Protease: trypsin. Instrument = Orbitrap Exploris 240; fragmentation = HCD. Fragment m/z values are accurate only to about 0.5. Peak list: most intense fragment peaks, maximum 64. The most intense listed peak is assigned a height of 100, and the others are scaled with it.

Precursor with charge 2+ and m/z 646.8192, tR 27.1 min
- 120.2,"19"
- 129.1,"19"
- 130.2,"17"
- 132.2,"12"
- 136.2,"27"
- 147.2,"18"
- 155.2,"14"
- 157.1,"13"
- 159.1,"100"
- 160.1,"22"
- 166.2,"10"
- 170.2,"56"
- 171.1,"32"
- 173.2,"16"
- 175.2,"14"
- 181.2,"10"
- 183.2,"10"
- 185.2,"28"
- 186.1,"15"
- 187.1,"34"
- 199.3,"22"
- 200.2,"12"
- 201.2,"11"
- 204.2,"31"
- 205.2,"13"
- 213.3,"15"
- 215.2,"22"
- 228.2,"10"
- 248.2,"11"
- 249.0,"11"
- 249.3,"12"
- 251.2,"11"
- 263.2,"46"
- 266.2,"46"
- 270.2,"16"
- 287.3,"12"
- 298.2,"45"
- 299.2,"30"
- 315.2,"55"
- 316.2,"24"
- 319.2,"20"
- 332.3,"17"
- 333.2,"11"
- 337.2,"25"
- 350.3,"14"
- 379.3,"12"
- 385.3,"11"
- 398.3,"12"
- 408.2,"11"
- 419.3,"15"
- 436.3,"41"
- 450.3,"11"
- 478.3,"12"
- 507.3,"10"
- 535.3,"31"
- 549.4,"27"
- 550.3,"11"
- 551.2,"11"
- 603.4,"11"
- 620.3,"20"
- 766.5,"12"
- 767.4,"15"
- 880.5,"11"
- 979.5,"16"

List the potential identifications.
WQVITDMSNAK - near certain

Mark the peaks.
mz,ion
315.2,b2
298.2,b2-NH3
129.1,y1-H2O
147.2,y1
332.3,y3
419.3,y4
287.3,a2
766.5,y7

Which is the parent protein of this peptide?
Peroxisomal multifunctional enzyme type 2 (LOC409986, A0A7M7H4U4), residues 275 to 285.

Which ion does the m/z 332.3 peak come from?
Assignment for m/z 332.3: y3, i.e. the last 3 residues (NAK), charge 1+.

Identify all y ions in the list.
y1, y3, y4 and y7.